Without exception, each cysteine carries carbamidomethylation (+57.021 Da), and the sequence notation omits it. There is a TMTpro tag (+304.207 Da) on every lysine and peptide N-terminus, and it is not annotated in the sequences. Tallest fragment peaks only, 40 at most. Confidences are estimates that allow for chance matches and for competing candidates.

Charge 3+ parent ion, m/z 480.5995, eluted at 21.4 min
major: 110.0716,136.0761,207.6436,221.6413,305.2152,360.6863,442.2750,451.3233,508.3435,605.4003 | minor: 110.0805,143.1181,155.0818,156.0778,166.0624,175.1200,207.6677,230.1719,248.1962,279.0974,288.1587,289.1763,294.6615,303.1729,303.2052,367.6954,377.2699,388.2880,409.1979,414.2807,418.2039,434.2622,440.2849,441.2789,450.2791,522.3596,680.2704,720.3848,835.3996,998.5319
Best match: HYDDPGK, 0.99
Modifications: only the fixed ones | Theoretical neutral mass: 1438.7702 Da | Cleavages seen: 6 of 6 | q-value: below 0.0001 | Observed mass: 1438.777 Da | Stretches of unproven order: none
Fragment annotation:
110.07	immonium H
136.08	immonium Y
155.08	internal PG
221.64	b1++
279.10	internal YD
303.17	b2++
303.21	y3++
305.22	tag ion
360.69	b3++
409.20	b4-H2O++
414.28	a1
418.20	b4++
442.28	b1
451.32	y1
508.34	y2
605.40	y3
835.40	b4
998.53	y6

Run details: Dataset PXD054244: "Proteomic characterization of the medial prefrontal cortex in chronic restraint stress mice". Source species: Mus musculus. Experimental condition: material: medial prefrontal cortex. Proteins were proteolysed with trypsin. Measured on Orbitrap Fusion Lumos.